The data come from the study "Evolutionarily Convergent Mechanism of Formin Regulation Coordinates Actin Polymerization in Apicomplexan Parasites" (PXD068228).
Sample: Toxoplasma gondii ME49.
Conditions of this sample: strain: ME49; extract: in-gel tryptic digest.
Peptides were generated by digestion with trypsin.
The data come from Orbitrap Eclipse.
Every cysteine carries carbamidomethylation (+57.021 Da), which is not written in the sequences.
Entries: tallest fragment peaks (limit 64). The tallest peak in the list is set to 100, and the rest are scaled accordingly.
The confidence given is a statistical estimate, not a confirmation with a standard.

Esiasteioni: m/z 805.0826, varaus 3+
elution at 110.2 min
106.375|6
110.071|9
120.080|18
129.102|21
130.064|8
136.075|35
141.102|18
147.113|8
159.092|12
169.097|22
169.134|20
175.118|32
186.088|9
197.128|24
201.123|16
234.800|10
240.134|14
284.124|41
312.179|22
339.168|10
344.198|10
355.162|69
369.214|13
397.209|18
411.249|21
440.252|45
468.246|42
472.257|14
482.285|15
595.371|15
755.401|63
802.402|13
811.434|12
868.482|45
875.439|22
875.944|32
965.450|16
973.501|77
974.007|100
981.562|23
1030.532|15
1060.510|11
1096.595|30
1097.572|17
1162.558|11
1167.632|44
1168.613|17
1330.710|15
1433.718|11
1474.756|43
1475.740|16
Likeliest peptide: APADIPVFQGSYADLLCLAVHR (secure)
Chemical formula: C109H169N29O31S
Matched intensity: 82%
Cleavages seen: 18 of 21
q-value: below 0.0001
Protein match: High-temperature-induced dauer-formation protein (TGME49_235490, S8EWH2)
Location: 603-624
Precursor neutral mass: 2412.226 Da
Order taken from the database: A1-P2, P6-V7, G10-S11
Ions assigned:
106.375|6 unknown
110.071|9 imm(H)
120.080|18 imm(F)
129.102|21 unknown
130.064|8 unknown
136.075|35 imm(Y)
141.102|18 a2
147.113|8 unknown
159.092|12 unknown
169.097|22 b2
169.134|20 internal PV-CO
175.118|32 y1
186.088|9 internal QG
197.128|24 internal PV
201.123|16 unknown
234.800|10 unknown
240.134|14 b3
284.124|41 internal PAD
312.179|22 y2
339.168|10 unknown
344.198|10 internal PVF
355.162|69 b4
369.214|13 unknown
397.209|18 internal PADI
411.249|21 y3
440.252|45 a5
468.246|42 b5
472.257|14 internal PVFQ
482.285|15 y4
595.371|15 y5
755.401|63 y6
802.402|13 unknown
811.434|12 b8
868.482|45 y7
875.439|22 y15^2
875.944|32 y15^2 13C
965.450|16 unknown
973.501|77 y17^2
974.007|100 y17^2 13C
981.562|23 y8
1030.532|15 unknown
1060.510|11 unknown
1096.595|30 y9
1097.572|17 unknown
1162.558|11 unknown
1167.632|44 y10
1168.613|17 unknown
1330.710|15 y11
1433.718|11 unknown
1474.756|43 y13
1475.740|16 unknown